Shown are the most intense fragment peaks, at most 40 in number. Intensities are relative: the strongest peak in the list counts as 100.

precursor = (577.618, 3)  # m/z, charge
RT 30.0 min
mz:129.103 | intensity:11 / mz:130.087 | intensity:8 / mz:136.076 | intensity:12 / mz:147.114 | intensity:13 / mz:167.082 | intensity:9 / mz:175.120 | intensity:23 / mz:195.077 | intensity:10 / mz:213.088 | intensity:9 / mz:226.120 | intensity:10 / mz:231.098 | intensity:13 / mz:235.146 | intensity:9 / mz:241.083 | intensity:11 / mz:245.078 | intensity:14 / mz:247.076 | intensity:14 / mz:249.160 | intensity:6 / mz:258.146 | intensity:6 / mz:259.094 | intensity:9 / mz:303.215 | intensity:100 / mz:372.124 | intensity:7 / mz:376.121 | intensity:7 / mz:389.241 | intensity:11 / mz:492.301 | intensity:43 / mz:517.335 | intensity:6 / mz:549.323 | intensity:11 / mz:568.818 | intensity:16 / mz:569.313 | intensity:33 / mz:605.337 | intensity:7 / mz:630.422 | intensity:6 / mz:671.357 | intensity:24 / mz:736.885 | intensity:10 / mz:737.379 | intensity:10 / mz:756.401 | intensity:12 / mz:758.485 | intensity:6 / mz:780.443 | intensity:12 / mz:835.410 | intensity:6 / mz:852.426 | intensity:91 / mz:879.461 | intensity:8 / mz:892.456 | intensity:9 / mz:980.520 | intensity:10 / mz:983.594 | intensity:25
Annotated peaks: 147.114 y1 | 389.241 y3 | 517.335 y4 | 630.422 y5 | 758.485 y6 | 983.594 y8 | 492.301 y8^2 | 549.323 y9^2 | 671.357 y11^2 | 736.885 y12^2 | 259.094 b2 | 129.103 y1-H2O | 130.087 y1-NH3 | 258.146 y2-H2O | 605.337 y10-NH3^2 | 241.083 b2-H2O | 372.124 b3-H2O | 231.098 a2 | 376.121 int. EMD
Top candidate: Q(deam)EMDENPQQLKLEK (prob. 0.99)
Modified residues: deamidation on Q1; Intensity explained: 36%; Protein: B-cell antigen receptor complex-associated protein beta chain (CD79B, P40259); Protein positions: 80-93; Precursor neutral mass: 1729.832 Da

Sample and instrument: Organism of origin: Homo sapiens. The protease here was trypsin. The peptide ions were fragmented by HCD.